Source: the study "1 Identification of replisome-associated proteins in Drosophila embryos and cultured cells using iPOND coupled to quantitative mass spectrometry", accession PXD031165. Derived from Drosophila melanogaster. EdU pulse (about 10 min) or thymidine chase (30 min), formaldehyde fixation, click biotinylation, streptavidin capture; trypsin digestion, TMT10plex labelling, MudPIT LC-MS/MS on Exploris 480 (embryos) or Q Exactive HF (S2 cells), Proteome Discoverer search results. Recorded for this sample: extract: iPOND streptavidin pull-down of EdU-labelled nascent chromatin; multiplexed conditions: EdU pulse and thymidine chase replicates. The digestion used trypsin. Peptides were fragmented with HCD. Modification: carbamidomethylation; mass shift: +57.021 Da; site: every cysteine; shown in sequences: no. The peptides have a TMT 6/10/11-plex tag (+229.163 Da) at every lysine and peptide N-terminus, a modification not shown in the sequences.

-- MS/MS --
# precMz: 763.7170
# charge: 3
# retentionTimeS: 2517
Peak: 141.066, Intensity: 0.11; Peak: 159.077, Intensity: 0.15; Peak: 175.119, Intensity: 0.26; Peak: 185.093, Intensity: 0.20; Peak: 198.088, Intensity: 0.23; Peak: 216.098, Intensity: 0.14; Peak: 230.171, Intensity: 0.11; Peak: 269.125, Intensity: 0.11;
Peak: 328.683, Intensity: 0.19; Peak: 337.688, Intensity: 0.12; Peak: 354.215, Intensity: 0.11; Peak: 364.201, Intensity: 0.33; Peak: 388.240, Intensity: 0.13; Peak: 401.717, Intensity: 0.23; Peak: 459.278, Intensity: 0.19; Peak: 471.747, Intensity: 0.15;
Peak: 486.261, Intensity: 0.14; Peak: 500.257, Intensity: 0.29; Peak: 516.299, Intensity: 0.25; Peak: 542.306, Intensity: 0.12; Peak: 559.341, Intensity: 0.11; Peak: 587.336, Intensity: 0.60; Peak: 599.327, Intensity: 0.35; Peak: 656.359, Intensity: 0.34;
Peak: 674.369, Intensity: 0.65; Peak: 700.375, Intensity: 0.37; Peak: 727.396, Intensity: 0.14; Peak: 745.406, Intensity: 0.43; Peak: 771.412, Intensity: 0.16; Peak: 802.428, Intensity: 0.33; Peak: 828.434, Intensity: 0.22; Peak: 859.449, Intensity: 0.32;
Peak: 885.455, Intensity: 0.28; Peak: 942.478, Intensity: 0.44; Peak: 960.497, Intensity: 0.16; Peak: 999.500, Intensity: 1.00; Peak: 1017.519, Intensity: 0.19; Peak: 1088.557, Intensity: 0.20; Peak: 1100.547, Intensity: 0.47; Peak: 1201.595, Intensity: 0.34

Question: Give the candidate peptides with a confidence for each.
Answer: SAAGASAGGTGATTGGGGATGGGGPVR [0.99]

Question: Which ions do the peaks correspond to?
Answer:
y1: 175.119
y6: 542.306
y7: 599.327
y8: 700.375
y9: 771.412
y10: 828.434
y11: 885.455
y12: 942.478
y12++: 471.747
y13: 999.500
y13++: 500.257
y14: 1100.547
y15: 1201.595
b2: 388.240
b3: 459.278
b4: 516.299
b5: 587.336
b6: 674.369
b7: 745.406
b8: 802.428
b9: 859.449
b10: 960.497
b11: 1017.519
b12: 1088.557
y3-NH3: 354.215
b6-H2O: 656.359
b7-H2O: 727.396
a5: 559.341
AS-H2O internal: 141.066
AS internal: 159.077
GAS-H2O internal: 198.088
GAS internal: 216.098
GGGP internal: 269.125
intact tag: 230.171